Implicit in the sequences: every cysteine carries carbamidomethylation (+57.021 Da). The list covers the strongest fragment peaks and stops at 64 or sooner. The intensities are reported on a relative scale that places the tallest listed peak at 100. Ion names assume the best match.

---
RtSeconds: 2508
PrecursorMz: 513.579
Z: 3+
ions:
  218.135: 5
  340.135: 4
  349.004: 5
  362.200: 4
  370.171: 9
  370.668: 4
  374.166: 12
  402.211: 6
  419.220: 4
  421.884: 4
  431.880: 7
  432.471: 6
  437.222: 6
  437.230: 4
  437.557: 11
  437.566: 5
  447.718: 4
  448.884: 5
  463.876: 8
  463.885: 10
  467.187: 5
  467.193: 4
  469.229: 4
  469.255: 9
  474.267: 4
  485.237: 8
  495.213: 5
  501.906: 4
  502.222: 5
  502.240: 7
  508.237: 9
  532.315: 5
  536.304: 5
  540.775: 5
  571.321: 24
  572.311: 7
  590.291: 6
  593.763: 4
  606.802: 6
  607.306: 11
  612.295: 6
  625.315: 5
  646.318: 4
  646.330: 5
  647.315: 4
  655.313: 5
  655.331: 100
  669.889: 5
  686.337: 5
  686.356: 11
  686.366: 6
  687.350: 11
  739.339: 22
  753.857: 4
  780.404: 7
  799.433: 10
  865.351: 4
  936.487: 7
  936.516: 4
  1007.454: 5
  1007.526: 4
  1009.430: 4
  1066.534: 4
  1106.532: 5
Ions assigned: y(12)³⁺ (437.222); y(5) (474.267); y(6) (571.321); y(11)²⁺ (606.802); y(12)-H2O²⁺ (646.330); y(12)²⁺ (655.331); int PFEHLD (739.339); y(8) (799.433); y(9) (936.487)
Suggested sequence: DNPFEHLDPNGVGK 99%
Modifications: none
Chemical formula: C67H99N19O23
Calculated monoisotopic mass: 1537.7161 Da
Matched intensity: 36%
Bond coverage: 6 of 13
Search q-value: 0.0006
Species: Candidatus Lokiarchaeum

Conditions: The sample derives from Candidatus Lokiarchaeum ossiferum. Recorded for this sample: material: formaldehyde-crosslinked cell lysate; treatment: IgG beads (control); extract: immunoprecipitation, on-bead digest. Digest: trypsin. Acquired on timsTOF HT.